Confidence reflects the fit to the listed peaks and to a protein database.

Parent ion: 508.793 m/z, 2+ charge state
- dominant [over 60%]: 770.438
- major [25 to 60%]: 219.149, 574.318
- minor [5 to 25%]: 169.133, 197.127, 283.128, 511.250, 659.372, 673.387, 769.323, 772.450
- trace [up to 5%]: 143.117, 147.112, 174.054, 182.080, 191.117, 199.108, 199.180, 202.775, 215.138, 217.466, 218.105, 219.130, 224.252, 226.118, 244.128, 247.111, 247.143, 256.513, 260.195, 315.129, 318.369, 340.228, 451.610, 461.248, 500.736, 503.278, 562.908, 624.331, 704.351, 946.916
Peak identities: 147.11 is y1 +K; 260.20 is y2 +L; 503.28 is y4 +NE; 574.32 is y5 +A; 673.39 is y6 +V; 770.44 is y7 +P; 247.14 is b2 +FV; 219.15 is a2; 169.13 is VP-CO internal; 197.13 is VP internal; 315.13 is ANE internal; 511.25 is PVANE internal; 624.33 is PVANEL internal
Interpretation: FVPVANELK [secure, 99%]
Chemical formula: C48H77N11O13
Intensity explained: 71%
Bonds covered: 6 of 8
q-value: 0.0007
From protein: Unconventional myosin-Id (MYO1D, O94832)
Organism: Homo sapiens
Neutral mass: 1015.571 Da
Cleavage: one end was not made by the enzyme
Stretches of unproven order: F1-V2, N6-E7

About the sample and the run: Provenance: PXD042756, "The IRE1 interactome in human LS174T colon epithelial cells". The sample was prepared from Homo sapiens. Sample conditions: strain: LS174T; material: colon epithelial cell line. The peptides come from proteins digested with trypsin. Spectra from Q Exactive. Peaks come from MaxQuant's processed lists, in which most multiply charged fragments are given as 1+.